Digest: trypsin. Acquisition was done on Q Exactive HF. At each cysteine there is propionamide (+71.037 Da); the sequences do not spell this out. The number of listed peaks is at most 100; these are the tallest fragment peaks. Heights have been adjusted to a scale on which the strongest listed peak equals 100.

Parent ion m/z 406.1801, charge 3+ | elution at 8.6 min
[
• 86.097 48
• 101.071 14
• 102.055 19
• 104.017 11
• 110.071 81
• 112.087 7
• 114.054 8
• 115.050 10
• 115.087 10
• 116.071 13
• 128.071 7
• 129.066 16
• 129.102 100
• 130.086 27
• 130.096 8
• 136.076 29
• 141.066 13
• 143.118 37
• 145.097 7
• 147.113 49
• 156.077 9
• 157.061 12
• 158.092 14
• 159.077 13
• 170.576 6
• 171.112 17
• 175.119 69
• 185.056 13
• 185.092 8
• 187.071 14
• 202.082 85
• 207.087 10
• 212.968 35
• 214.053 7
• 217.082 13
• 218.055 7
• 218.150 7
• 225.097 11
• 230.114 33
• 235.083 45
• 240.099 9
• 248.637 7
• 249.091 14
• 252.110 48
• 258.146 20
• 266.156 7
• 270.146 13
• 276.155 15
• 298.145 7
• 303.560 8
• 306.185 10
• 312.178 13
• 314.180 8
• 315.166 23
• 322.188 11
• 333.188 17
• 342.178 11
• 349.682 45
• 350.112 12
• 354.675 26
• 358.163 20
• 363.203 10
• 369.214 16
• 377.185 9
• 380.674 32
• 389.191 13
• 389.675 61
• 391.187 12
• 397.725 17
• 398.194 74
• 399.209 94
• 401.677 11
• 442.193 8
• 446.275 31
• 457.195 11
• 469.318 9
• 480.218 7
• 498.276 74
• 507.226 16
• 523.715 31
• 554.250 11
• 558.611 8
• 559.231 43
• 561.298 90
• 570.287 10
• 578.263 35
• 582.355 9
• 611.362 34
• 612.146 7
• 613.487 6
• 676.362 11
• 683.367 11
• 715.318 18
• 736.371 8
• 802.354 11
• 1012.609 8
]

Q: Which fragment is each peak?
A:
y1+ +K 147.113
y2+ +E 276.155
y4+ +GC 507.226
y5+ +A 578.263
y6+ +H 715.318
y6++ 358.163
y7+ +S 802.354
y7++ 401.677
y9++ +DE 523.715
y10++ +A 559.231
b2+ +VA 171.112
y1-H2O+ 129.102
y1-NH3+ 130.086
y8-H2O++ 457.195
a2+ 143.118
a3+ 258.146
imm(E) 102.055
imm(H) 110.071

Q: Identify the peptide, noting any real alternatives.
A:
  VADESHAGCEK, 99%